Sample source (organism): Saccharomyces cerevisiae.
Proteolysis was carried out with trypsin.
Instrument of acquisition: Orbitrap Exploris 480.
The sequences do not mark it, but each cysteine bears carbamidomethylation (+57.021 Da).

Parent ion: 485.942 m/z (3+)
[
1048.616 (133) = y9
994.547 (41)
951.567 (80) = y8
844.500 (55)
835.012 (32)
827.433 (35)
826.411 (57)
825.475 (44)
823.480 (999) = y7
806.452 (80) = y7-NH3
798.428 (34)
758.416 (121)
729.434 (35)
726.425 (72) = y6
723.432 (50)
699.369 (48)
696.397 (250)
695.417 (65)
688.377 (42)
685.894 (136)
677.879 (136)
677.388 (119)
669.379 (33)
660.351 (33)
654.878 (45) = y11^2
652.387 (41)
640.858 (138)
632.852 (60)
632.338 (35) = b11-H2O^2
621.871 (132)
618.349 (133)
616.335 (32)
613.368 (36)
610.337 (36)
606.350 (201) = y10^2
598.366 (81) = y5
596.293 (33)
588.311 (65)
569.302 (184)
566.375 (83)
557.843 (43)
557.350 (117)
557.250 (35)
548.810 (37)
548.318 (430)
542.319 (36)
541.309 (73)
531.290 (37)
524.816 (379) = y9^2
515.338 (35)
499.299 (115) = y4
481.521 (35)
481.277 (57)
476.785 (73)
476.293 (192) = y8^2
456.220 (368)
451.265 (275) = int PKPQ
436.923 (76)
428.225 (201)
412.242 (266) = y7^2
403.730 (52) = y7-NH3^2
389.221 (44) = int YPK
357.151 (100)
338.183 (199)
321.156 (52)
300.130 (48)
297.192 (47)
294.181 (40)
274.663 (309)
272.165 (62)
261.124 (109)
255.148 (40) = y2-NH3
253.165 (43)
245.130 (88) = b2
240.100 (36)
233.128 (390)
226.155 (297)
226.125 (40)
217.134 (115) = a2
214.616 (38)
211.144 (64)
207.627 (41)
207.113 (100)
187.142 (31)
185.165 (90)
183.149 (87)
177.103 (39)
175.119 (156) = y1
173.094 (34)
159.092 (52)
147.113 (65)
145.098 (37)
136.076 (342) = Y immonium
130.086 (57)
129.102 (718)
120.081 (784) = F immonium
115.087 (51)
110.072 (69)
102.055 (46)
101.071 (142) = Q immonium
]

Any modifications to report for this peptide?
The answer is no.

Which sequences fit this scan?
FPYPKPQVNLPR
Estimated probability: 0.99

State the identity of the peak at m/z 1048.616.
Ion y9 is the peak at m/z 1048.616: the last 9 residues (PKPQVNLPR), charge 1+.

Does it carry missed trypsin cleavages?
No site was missed.

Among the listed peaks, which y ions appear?
y1, y4, y5, y6, y7, y8, y9, y10 and y11.